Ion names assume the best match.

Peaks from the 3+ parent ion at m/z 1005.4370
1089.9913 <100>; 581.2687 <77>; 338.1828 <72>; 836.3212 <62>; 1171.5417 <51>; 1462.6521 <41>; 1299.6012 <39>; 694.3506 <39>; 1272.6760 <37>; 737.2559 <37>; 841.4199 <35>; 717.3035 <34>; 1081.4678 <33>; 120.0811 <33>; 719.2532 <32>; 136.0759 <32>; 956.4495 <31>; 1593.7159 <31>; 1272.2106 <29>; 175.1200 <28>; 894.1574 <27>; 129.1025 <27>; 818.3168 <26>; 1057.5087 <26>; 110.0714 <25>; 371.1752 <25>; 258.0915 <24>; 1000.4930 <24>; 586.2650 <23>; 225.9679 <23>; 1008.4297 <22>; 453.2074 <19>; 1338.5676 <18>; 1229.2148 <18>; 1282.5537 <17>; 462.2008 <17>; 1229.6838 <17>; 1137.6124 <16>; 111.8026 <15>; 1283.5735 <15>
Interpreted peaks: y1 +R (175.1200); y2 +Y (338.1828); y3 +D (453.2074); y5 +GA (581.2687); y6 +L (694.3506); y7 +F (841.4199); y8 +D (956.4495); y9 +T (1057.5087); y10 +N (1171.5417); y10++ (586.2650); y11 +Q (1299.6012); y12 +Y (1462.6521); y13 +M (1593.7159); y18++ (1089.9913); b7 (737.2559); b8 +V (836.3212); y11-NH3 (1282.5537); y18-NH3++ (1081.4678); b7-H2O (719.2532); b8-H2O (818.3168); internal PC(cam) (258.0915); internal PC(cam)L (371.1752); internal PC(cam)LSQM (717.3035); imm. F (120.0811); imm. Y (136.0759)
Ranking:
#1 VC(cam)DSGSMVPC(cam)LSQMYQNTDFLGADYR [strong]
PTMs: carbamidomethylation on C2 and carbamidomethylation on C10
Elemental formula: C126H192N34O44S4
Monoisotopic mass: 3013.2715 Da
Precursor error: +5.9 ppm
Cleavages seen: 14 of 25
Order taken from the database: V1-M7, P9-Q13, G22-A23

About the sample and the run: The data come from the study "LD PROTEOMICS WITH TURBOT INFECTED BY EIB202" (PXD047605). Species: Scophthalmus maximus. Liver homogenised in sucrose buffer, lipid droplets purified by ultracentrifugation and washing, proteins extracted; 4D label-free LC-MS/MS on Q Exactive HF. Recorded for this sample: material: liver lipid droplets; time: 48 hours post-injection; treatment: PBS injection (control). Cleaved with trypsin. MS instrument: Q Exactive HF | fragmentation: HCD.